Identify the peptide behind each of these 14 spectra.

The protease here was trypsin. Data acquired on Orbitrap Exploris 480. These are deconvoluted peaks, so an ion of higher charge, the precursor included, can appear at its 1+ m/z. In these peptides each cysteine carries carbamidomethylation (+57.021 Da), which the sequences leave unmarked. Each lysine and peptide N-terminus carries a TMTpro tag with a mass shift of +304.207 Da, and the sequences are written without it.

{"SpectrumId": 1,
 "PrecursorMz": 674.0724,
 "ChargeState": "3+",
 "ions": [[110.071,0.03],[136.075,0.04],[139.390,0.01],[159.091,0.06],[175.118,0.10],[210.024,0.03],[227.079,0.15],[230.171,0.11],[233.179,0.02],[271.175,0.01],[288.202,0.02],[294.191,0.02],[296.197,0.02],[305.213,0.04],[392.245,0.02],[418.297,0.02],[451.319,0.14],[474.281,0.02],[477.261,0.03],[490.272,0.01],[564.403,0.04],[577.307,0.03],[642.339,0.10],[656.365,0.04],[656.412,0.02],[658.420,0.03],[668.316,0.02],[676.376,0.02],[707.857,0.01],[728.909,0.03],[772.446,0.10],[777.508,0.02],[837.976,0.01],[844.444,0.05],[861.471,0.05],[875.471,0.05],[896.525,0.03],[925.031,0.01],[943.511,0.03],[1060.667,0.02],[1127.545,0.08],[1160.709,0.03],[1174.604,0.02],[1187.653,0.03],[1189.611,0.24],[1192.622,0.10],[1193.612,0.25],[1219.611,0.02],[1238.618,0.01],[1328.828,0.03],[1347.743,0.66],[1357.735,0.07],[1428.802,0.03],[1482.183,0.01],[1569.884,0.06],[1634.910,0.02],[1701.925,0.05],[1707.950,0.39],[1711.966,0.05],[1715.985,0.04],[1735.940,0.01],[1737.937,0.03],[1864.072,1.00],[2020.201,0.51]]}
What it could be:
  GDIDRVPSVNVLK, probability 90%
Mass error: -1.0 ppm; Intensity explained: 21%
Assigned peaks:
ion	m/z
y1+	451.319
y2+	564.403
y4+	777.508
y7+	1060.667
y9++	658.420
b2+	477.261
b5+	861.471
b10+	1357.735
b11++	728.909
b12+	1569.884
b5-NH3+	844.444
b6-NH3+	943.511
p+	2020.201
tag ion	305.213

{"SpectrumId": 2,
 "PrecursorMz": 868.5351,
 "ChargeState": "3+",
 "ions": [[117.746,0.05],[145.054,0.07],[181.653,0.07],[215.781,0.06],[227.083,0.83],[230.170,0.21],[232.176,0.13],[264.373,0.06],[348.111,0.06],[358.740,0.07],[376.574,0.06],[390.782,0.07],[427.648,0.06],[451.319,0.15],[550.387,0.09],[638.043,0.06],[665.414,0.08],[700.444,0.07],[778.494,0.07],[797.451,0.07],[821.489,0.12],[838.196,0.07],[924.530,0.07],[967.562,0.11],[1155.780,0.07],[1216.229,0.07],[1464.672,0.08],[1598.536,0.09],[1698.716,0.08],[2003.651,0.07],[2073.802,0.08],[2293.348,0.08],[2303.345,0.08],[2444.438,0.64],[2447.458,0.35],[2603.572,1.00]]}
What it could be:
  KDDKGNAIALDVK, probability 90%
Mass error: +1.3 ppm; Intensity explained: 31%
Assigned peaks:
ion	m/z
y1+	451.319
y2+	550.387
y3+	665.414
y4+	778.494
b3+	967.562
b4++	700.444
b7++	821.489
p+	2603.572

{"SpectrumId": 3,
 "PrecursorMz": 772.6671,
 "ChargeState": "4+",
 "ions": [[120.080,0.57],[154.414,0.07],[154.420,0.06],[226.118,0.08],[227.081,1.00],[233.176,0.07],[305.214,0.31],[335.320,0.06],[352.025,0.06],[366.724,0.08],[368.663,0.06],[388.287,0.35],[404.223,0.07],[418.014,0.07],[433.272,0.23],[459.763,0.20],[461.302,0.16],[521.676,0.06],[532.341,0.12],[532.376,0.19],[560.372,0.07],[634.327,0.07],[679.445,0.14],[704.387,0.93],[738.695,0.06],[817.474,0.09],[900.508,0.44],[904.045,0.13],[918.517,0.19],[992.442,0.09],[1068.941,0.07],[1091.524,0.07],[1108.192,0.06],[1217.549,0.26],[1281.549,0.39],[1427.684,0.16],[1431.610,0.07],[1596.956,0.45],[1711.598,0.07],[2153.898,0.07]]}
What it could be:
  QVGEISFVKPLPQQDDM(ox)FTQR, probability 90%
Mass error: +1.2 ppm; Intensity explained: 47%
Assigned peaks:
ion	m/z
y3+	404.223
y10+	1281.549
b1+	433.272
b2+	532.341
b6+	918.517
b9+	1596.956
b11++	904.045
y5-CH4SO+	634.327
y8-CH4SO+	992.442
y10-CH4SO+	1217.549
y12-CH4SO+	1427.684
b6-H2O+	900.508
int(FVK)	679.445
immonium F	120.080
tag ion	305.214

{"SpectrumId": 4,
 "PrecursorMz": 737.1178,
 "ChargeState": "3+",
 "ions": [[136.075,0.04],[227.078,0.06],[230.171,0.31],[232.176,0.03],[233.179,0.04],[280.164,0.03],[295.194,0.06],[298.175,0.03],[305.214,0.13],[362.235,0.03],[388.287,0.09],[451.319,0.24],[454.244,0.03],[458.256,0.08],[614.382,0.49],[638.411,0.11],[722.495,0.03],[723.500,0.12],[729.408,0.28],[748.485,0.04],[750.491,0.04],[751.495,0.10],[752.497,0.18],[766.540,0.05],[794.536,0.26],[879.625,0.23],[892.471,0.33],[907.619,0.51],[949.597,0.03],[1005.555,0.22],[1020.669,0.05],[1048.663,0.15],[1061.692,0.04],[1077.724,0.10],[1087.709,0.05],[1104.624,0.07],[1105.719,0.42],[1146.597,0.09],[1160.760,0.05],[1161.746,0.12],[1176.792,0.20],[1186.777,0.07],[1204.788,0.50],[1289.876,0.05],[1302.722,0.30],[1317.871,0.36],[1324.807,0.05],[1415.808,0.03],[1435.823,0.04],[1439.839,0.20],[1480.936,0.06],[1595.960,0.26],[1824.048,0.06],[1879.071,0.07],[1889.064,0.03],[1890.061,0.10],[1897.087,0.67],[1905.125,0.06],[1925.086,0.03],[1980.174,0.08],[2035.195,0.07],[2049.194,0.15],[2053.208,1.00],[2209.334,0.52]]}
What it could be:
  GKLPTVLYDYK, probability 99%
Mass error: -1.1 ppm; Intensity explained: 57%
Assigned peaks:
ion	m/z
y1+	451.319
y2+	614.382
y3+	729.408
y4+	892.471
y5+	1005.555
y6+	1104.624
y8+	1302.722
y9+	1415.808
b1+	362.235
b2+	794.536
b3+	907.619
b5+	1105.719
b6+	1204.788
b7+	1317.871
b8+	1480.936
b9+	1595.960
b5-H2O+	1087.709
b6-H2O+	1186.777
a2+	766.540
a3+	879.625
a5+	1077.724
a6+	1176.792
a7+	1289.876
p+	2209.334
int(PTV-H2O)	280.164
int(PTV)	298.175
immonium Y	136.075
tag ion	305.214

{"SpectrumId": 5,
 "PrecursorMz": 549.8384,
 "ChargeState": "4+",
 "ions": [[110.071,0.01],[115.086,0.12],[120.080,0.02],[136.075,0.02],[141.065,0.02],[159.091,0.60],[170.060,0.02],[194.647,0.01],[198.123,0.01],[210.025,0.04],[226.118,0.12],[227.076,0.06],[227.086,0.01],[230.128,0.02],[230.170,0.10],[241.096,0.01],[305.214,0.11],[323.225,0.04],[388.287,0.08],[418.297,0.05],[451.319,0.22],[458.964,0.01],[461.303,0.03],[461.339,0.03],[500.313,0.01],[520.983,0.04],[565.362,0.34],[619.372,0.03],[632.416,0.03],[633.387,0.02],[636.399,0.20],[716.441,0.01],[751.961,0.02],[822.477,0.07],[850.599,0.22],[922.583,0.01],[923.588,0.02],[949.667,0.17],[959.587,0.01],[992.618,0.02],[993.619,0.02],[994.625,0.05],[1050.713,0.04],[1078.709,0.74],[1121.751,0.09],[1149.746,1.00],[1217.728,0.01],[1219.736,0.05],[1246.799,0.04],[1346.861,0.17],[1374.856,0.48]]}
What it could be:
  LKVEAPQWANK, probability 99%
Mass error: -0.1 ppm; Intensity explained: 83%
Assigned peaks:
ion	m/z
y1+	451.319
y2+	565.362
y3+	636.399
y4+	822.477
b1+	418.297
b2+	850.599
b3+	949.667
b4+	1078.709
b5+	1149.746
b6+	1246.799
b7+	1374.856
y3-NH3+	619.372
a4+	1050.713
a5+	1121.751
a7+	1346.861
int(PQ-CO)	198.123
int(PQ)	226.118
immonium W	159.091
tag ion	305.214

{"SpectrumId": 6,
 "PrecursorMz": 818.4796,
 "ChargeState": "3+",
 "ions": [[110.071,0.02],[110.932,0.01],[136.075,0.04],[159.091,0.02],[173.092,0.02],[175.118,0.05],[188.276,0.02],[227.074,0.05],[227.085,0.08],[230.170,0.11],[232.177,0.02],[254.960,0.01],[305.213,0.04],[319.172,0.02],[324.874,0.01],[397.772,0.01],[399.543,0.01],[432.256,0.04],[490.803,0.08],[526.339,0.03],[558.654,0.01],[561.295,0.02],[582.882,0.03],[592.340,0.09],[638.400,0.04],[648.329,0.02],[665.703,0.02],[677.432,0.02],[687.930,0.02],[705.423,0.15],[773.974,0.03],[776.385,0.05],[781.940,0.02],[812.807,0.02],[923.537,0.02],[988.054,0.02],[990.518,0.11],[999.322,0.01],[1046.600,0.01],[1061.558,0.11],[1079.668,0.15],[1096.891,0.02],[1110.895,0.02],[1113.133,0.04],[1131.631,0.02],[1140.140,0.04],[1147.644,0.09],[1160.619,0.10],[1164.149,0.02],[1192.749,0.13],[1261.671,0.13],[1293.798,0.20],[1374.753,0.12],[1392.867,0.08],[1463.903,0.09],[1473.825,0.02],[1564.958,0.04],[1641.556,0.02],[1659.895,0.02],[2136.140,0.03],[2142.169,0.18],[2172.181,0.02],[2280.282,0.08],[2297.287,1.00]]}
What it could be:
  GKGEVLTVATIQSELGSR, probability 99%
Mass error: +1.0 ppm; Intensity explained: 43%
Assigned peaks:
ion	m/z
y1+	175.118
y3+	319.172
y4+	432.256
y5+	561.295
y6+	648.329
y7+	776.385
y9+	990.518
y10+	1061.558
y11+	1160.619
y12+	1261.671
y13+	1374.753
y14+	1473.825
y16+	1659.895
y17++	1046.600
b2++	397.772
b4++	490.803
b5+	1079.668
b6+	1192.749
b7+	1293.798
b8+	1392.867
b9+	1463.903
b10+	1564.958
b7-H2O++	638.400
b8-H2O++	687.930
b10-H2O++	773.974
p-NH3+++	812.807
int(AT)	173.092
tag ion	305.213

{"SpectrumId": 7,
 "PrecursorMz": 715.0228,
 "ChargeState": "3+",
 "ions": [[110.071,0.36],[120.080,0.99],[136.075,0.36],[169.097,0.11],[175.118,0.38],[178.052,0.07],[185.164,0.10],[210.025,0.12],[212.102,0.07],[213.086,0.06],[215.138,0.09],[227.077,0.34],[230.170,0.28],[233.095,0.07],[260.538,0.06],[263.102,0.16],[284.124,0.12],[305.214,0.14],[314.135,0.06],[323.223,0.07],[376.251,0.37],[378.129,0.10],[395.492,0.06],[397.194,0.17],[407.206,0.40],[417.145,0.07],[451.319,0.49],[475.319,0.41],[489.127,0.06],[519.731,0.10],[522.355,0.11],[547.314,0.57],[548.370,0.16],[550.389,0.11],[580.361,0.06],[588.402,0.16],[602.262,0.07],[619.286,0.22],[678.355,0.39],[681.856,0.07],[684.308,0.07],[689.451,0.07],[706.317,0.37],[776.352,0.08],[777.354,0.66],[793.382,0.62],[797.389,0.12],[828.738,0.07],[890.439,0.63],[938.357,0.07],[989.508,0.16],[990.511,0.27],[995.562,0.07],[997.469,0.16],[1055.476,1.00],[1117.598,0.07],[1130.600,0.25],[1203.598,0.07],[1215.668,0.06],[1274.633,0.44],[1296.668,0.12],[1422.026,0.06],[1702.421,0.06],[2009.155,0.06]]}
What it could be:
  AGNMDFDVVIASPDTMR, probability 99%
Mass error: +2.6 ppm; Intensity explained: 55%
Assigned peaks:
ion	m/z
y1+	175.118
y3+	407.206
y5+	619.286
y6+	706.317
y7+	777.354
y8+	890.439
y9+	989.508
y11+	1203.598
b1+	376.251
b3+	547.314
b4+	678.355
b5+	793.382
b7+	1055.476
y5-NH3+	602.262
b5-NH3+	776.352
int(PD)	213.086
int(TM)	233.095
int(DF)	263.102
int(PDT)	314.135
int(DFD)	378.129
immonium F	120.080
tag ion	305.214

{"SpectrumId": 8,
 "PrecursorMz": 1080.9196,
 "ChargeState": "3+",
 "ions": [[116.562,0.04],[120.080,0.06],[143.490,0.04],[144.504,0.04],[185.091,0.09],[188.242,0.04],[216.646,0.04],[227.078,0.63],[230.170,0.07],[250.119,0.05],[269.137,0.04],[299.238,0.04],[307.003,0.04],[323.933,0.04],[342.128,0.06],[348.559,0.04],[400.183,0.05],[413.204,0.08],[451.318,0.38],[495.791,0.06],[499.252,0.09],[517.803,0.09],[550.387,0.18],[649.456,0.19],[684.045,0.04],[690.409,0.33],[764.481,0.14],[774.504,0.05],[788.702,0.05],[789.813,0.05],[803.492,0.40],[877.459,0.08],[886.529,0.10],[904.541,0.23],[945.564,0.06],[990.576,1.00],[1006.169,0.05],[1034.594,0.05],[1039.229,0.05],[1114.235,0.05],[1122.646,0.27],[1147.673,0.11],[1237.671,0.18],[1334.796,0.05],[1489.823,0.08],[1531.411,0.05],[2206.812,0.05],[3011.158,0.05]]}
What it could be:
  AGSGLLTFADTTQNAPSSAGVPEDVVK, probability 90%
Mass error: +6.1 ppm; Intensity explained: 63%
Assigned peaks:
ion	m/z
y1+	451.318
y2+	550.387
y3+	649.456
y4+	764.481
y6+	990.576
y6++	495.791
b5+	690.409
b6+	803.492
b7+	904.541
b9+	1122.646
b10+	1237.671
b7-H2O+	886.529
int(PS)	185.091
int(PED)	342.128
int(PSSAG)	400.183
int(PSSAGV)	499.252
immonium F	120.080

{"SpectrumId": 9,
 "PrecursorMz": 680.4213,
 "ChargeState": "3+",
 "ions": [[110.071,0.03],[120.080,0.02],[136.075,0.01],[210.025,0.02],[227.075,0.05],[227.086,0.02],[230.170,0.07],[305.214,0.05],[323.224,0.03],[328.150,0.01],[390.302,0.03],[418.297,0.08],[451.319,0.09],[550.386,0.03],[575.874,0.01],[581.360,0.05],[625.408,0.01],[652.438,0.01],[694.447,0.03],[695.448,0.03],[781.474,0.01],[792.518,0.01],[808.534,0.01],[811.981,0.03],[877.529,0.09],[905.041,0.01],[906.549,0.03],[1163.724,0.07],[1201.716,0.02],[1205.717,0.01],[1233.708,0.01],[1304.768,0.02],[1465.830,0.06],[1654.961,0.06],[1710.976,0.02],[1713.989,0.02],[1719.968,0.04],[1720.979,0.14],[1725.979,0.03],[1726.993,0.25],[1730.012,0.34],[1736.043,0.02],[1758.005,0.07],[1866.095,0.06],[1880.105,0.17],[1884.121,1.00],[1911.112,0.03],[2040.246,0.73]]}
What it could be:
  IYILQARPETVK, probability 90%
Mass error: -0.7 ppm; Intensity explained: 12%
Assigned peaks:
ion	m/z
y1+	451.319
y2+	550.386
y5+	877.529
b1+	418.297
b2+	581.360
b3+	694.447
a1+	390.302
immonium Y	136.075
tag ion	305.214

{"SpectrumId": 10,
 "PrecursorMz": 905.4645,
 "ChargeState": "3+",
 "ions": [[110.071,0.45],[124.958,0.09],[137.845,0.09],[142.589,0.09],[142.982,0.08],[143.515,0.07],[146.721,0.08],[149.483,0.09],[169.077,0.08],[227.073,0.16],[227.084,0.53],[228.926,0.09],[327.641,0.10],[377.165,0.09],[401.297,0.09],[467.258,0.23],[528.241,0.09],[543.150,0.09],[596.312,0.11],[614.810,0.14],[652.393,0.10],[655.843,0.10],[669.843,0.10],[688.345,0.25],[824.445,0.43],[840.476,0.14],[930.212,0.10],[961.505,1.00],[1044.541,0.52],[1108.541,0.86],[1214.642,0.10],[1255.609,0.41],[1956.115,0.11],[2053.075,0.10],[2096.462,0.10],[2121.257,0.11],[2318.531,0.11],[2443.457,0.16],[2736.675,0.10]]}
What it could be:
  IFGSDHM(ox)FFVTNGTSTSNK, probability 90%
Mass error: +1.8 ppm; Intensity explained: 52%
Assigned peaks:
ion	m/z
y3+	652.393
y5+	840.476
b5+	824.445
b6+	961.505
b7+	1108.541
b8+	1255.609
b7-CH4SO+	1044.541
int(TSTS)	377.165
immonium H	110.071

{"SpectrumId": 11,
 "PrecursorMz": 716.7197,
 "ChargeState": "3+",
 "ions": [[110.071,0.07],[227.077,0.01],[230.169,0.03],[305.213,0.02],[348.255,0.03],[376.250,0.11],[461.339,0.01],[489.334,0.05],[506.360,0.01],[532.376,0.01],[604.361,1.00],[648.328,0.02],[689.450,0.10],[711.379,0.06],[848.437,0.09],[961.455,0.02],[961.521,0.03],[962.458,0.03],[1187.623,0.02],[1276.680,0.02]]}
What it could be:
  MFQHILIPTDGSELSR, probability 90%
Mass error: +0.1 ppm; Intensity explained: 19%
Assigned peaks:
ion	m/z
y6+	648.328
y9+	961.455
y11+	1187.623
b3+	711.379
b4+	848.437
b5+	961.521
immonium H	110.071
tag ion	305.213

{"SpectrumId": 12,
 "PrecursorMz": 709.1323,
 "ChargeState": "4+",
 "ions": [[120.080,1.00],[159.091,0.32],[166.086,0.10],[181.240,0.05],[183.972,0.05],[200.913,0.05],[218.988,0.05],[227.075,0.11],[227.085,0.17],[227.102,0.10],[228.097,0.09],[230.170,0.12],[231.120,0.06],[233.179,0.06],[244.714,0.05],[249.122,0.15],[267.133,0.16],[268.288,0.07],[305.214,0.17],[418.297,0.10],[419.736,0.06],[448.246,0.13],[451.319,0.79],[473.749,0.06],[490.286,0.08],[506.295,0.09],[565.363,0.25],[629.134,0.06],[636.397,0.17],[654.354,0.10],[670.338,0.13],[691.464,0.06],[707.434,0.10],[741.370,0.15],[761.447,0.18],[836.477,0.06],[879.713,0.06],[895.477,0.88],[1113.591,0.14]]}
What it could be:
  LFSDAGFAVISGGGPGIM(ox)EAANK, probability 90%
Mass error: +0.8 ppm; Intensity explained: 57%
Assigned peaks:
ion	m/z
y1+	451.319
y3+	636.397
y4+	707.434
y5+	836.477
y10++	654.354
b1+	418.297
b2+	565.363
b6+	895.477
b8+	1113.591
immonium F	120.080
tag ion	305.214

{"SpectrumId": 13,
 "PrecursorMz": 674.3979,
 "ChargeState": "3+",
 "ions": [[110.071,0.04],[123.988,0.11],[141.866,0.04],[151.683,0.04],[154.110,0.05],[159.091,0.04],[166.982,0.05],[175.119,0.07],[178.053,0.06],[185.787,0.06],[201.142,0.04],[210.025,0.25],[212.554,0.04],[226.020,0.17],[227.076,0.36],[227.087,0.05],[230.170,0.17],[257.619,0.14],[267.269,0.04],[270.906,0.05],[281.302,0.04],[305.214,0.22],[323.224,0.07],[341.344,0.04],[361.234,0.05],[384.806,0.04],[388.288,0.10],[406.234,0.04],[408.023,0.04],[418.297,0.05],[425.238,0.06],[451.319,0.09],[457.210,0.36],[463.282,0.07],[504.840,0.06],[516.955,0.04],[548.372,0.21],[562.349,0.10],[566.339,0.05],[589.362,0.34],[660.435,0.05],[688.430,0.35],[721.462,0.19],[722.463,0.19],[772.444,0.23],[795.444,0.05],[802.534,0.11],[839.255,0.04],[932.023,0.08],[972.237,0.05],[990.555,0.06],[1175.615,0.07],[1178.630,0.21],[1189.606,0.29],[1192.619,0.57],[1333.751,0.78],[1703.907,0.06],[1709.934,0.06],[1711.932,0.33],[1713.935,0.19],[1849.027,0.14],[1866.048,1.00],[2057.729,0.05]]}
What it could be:
  GLNVPFVGPDNRK, probability 85%
Mass error: +0.2 ppm; Intensity explained: 23%
Assigned peaks:
ion	m/z
y1+	451.319
y3+	721.462
y3++	361.234
y6+	990.555
y9+	1333.751
b3+	589.362
b4+	688.430
a4+	660.435
tag ion	305.214

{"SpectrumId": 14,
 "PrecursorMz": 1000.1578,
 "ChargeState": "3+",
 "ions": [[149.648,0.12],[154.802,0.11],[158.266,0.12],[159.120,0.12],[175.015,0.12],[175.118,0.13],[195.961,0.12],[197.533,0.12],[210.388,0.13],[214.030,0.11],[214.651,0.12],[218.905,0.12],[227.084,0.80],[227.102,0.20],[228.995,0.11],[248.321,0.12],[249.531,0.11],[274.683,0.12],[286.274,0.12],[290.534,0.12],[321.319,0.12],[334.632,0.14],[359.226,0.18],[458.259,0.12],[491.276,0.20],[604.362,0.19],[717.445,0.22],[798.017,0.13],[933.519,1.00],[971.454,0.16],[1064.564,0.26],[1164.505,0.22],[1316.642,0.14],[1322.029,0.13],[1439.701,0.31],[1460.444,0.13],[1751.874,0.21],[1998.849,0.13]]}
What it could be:
  ADLLTDMVGEFPELQGTM(ox)GTYYAR, probability 85%
Mass error: +3.0 ppm; Intensity explained: 30%
Assigned peaks:
ion	m/z
y1+	175.118
b2+	491.276
b3+	604.362
b4+	717.445
b6+	933.519
b7+	1064.564
y9-CH4SO+	971.454